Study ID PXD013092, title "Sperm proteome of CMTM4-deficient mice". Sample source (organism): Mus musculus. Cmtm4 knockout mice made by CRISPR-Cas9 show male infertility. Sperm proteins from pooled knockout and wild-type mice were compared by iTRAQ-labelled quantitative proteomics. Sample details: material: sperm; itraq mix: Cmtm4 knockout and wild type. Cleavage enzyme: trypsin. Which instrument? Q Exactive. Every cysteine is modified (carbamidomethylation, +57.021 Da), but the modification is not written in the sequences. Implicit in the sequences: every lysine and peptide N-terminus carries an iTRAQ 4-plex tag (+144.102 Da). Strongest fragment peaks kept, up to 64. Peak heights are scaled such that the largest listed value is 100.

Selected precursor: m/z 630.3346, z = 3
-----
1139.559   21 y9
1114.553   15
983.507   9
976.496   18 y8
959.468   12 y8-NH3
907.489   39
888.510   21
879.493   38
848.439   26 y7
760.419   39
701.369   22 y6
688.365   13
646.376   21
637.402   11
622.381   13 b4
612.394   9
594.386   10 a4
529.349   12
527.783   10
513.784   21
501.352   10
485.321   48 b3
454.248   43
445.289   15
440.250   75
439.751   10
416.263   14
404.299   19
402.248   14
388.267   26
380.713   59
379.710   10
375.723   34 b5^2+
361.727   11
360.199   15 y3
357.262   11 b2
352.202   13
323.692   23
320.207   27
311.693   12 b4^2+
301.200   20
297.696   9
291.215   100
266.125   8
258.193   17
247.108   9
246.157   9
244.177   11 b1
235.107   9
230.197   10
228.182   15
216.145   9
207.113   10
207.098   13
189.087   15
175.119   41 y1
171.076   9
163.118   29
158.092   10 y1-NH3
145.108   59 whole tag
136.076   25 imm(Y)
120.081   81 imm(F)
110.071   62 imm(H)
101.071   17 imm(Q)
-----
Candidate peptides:
* VIQHQYQFNNLGQR: 99%
Molecular formula: C81[13C]3H129N26[15N]O23
Calculated monoisotopic mass: 1887.9826 Da
Matched intensity: 37%
Bonds covered: 10 of 13
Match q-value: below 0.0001
Observed mass: 1887.982 Da
Residues the ladder does not order: N9-L11, G12-Q13